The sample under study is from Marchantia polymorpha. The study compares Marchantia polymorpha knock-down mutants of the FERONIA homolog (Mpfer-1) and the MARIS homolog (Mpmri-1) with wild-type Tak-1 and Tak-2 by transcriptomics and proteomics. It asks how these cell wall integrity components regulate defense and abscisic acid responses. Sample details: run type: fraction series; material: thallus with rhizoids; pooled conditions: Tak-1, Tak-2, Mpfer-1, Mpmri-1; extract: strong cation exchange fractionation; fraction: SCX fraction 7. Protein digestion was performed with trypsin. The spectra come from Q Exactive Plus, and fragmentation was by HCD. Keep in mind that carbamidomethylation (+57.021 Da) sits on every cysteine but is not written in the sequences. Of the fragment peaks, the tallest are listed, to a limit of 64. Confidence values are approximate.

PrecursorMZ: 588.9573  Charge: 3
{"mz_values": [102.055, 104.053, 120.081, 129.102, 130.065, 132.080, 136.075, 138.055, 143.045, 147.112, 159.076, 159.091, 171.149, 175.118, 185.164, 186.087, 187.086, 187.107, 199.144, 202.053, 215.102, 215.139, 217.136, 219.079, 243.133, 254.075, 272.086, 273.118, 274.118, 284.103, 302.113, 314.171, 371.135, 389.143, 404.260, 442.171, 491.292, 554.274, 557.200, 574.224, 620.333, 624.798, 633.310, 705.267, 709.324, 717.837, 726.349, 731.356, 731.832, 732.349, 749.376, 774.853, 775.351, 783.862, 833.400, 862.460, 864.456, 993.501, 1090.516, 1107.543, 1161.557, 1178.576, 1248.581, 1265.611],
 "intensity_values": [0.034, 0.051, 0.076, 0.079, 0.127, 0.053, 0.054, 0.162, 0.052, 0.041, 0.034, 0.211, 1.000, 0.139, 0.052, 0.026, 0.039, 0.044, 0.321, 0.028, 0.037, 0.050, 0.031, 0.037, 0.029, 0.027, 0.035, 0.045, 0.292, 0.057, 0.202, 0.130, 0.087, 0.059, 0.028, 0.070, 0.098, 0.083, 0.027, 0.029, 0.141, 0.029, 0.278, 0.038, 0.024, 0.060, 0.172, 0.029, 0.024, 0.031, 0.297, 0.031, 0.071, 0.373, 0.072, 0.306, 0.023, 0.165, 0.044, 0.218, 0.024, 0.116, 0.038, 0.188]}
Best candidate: VVDWSANMLEESTKR, confident, 99%
Backbone bonds with an ion: 13 of 14 | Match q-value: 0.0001 | Protein's organism: Marchantia polymorpha
Fragment matches: 102.055 (imm(E)), 104.053 (imm(M)), 159.076 (internal SA), 159.091 (imm(W)), 171.149 (a2), 175.118 (y1), 186.087 (internal AN), 187.107 (internal VD-CO), 199.144 (b2), 215.102 (internal VD), 215.139 (internal LE-CO), 243.133 (internal LE), 273.118 (internal SAN), 274.118 (internal WS), 302.113 (internal DW), 314.171 (b3), 371.135 (internal DWS-H2O), 389.143 (internal DWS), 404.260 (y3), 491.292 (y4), 554.274 (y9++), 620.333 (y5), 624.798 (y11-NH3++), 633.310 (y11++), 717.837 (y12-NH3++), 726.349 (y12++), 732.349 (y6-NH3), 749.376 (y6), 774.853 (y13-H2O++), 775.351 (y13-NH3++), 783.862 (y13++), 833.400 (y14++), 862.460 (y7), 993.501 (y8), 1090.516 (y9-NH3), 1107.543 (y9), 1161.557 (y10-NH3), 1178.576 (y10), 1248.581 (y11-NH3), 1265.611 (y11)